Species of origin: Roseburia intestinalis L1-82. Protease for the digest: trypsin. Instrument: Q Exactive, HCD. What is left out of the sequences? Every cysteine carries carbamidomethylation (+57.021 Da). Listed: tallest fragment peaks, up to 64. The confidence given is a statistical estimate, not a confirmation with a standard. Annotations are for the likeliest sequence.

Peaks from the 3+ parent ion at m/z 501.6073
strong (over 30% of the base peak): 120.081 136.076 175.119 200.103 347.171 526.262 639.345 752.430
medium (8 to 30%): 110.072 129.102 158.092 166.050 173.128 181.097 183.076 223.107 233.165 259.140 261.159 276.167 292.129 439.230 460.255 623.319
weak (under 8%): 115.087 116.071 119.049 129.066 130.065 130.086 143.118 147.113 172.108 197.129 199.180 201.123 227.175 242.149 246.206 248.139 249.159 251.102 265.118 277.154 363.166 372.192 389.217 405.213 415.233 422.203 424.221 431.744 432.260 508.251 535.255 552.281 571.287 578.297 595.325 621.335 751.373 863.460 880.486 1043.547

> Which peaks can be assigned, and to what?
mz,ion
120.081,immonium F
136.076,immonium Y
158.092,y1-NH3
172.108,a2
173.128,internal-LS-CO
175.119,y1
183.076,b2-NH3
199.180,internal-LL-CO
200.103,b2
201.123,internal-LS
223.107,internal-SY-CO
227.175,internal-LL
233.165,internal-FL-CO
242.149,internal-QL
249.159,internal-LY-CO
251.102,internal-SY
259.140,y2-NH3
261.159,internal-FL
265.118,internal-YT
276.167,y2
277.154,internal-LY
292.129,internal-YQ
347.171,b3
389.217,internal-QFL
405.213,internal-LYQ
422.203,y3-NH3
424.221,internal-FLY
431.744,y7-H2O++
432.260,a4
439.230,y3
460.255,b4
508.251,y4-H2O
526.262,y4
552.281,internal-QFLY
595.325,a5
621.335,y5-H2O
623.319,b5
639.345,y5
751.373,b6
752.430,y6
863.460,y7-NH3
880.486,y7
1043.547,y8

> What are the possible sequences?
AQFLYQLLSYTR
Certainty: high, 99%

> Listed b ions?
b2, b3, b4, b5 and b6.

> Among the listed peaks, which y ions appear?
y1, y2, y3, y4, y5, y6, y7 and y8.